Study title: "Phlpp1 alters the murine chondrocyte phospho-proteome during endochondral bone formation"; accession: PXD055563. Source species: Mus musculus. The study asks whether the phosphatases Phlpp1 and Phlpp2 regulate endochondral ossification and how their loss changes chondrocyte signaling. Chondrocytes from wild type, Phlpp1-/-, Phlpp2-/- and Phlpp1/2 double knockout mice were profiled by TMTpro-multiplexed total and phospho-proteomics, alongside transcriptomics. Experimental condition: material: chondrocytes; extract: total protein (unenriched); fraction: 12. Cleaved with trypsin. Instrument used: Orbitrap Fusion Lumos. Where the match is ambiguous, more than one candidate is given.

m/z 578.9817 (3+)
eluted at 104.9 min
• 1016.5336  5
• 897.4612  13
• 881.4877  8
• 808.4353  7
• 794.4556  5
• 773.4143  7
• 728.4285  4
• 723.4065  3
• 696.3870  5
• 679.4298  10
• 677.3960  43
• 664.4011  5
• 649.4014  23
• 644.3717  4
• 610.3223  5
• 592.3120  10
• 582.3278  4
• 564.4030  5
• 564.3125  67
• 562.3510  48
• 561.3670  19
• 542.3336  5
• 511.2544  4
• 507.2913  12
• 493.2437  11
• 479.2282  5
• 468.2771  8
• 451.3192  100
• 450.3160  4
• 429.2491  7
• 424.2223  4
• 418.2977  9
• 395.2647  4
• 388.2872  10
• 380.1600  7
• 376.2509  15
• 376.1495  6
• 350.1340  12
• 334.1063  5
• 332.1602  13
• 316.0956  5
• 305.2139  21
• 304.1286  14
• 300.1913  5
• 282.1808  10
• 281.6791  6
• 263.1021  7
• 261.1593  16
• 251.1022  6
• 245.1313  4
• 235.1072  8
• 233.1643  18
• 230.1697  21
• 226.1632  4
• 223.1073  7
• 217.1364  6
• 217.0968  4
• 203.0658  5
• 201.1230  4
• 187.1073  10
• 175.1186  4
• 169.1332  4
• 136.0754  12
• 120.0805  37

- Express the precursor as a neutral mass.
  1733.923 Da, the result of (m/z minus 1.00728) times 3.

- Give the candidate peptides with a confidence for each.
  LFYSVLMSDVEK(tmtpro)
ID confidence: 0.99

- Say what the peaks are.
  120.08 -> imm. F | 136.08 -> imm. Y | 226.16 -> y1++ | 233.16 -> a2 | 261.16 -> b2 | 281.68 -> y2-H2O++ | 282.18 -> SVL-H2O internal | 300.19 -> SVL internal | 305.21 -> intact tag | 316.10 -> MSD-H2O internal | 334.11 -> MSD internal | 424.22 -> b3 | 451.32 -> y1 | 493.24 -> b4-H2O | 511.25 -> b4 | 562.35 -> y2-H2O | 582.33 -> a5 | 592.31 -> b5-H2O | 610.32 -> b5 | 679.43 -> y3 | 723.41 -> b6 | 794.46 -> y4 | 881.49 -> y5

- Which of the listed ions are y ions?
  y1, y3, y4 and y5.

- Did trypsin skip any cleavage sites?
  None were missed.

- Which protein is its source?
  NADP-dependent malic enzyme (Me1, P06801), residues 85 to 96.

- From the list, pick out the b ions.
  b2, b3, b4, b5 and b6.